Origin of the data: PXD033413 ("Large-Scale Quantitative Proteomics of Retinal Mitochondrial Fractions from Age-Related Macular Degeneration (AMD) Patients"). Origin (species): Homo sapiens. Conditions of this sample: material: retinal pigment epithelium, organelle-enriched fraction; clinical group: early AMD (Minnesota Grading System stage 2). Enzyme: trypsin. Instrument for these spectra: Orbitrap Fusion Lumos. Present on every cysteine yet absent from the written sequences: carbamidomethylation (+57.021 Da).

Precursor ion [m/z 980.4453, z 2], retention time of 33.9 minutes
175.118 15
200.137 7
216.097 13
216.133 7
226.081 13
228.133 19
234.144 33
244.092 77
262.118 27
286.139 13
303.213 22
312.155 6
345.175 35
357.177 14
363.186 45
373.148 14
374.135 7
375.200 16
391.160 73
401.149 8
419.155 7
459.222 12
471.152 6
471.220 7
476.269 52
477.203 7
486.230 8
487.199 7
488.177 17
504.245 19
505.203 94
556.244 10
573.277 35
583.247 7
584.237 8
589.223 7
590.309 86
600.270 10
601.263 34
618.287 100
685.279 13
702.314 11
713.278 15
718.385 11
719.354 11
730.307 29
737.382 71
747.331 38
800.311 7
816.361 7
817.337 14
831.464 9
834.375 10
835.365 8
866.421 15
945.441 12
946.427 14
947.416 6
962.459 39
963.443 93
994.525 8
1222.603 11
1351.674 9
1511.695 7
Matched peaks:
175.118 y1
303.213 y2
718.385 y6
831.464 y7
994.525 y8
1222.603 y10
1351.674 y11
1511.695 y12
286.139 b3
747.331 y12-H2O^2
Best hit: VADYCENNYIQATDKR - 90%
Modifications: only the fixed ones; Theoretical neutral mass: 1958.8792 Da; Error: -1.6 ppm; Explained intensity: 10%; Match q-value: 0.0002; From protein: Abl interactor 1 (ABI1, Q8IZP0); Observed mass: 1958.876 Da; Residues the ladder does not order: V1-D3, Q11-D14